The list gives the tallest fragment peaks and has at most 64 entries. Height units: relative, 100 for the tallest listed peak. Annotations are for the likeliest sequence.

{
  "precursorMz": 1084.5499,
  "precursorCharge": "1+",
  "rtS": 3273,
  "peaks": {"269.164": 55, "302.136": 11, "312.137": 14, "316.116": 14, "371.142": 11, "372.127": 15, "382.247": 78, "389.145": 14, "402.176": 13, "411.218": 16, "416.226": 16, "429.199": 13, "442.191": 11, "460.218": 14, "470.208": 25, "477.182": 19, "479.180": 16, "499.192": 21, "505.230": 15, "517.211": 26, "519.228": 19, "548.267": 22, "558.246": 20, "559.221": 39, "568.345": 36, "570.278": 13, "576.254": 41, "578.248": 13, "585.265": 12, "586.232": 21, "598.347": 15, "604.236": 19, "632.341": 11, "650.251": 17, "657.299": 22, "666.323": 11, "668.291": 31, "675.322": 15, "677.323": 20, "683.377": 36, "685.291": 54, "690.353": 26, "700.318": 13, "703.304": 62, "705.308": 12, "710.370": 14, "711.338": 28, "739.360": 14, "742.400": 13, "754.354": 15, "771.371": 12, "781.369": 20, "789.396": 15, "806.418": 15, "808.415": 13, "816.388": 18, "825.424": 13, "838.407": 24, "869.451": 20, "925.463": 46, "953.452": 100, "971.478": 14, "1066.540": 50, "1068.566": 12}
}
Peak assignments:
269.164  y2
382.247  y3
568.345  y5
683.377  y6
869.451  y7
402.176  b3
517.211  b4
604.236  b5
703.304  b6
816.388  b7
953.452  b8
499.192  b4-H2O
586.232  b5-H2O
685.291  b6-H2O
925.463  a8
1066.540  p-H2O
302.136  DSV internal
389.145  WDS internal
Candidate sequences:
* SQWDSVLHI	high
PTMs: none | Error: +7.1 ppm | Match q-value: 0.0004

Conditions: In terms of species, the sample is from Homo sapiens. Sample conditions: material: pancreatic islets; clinical group: non-diabetic donor; treatment: none (untreated); extract: HLA class I-bound peptides (W6/32 immunoprecipitation). These peptides were analyzed without prior protease digestion. Note that the instrument was timsTOF SCP.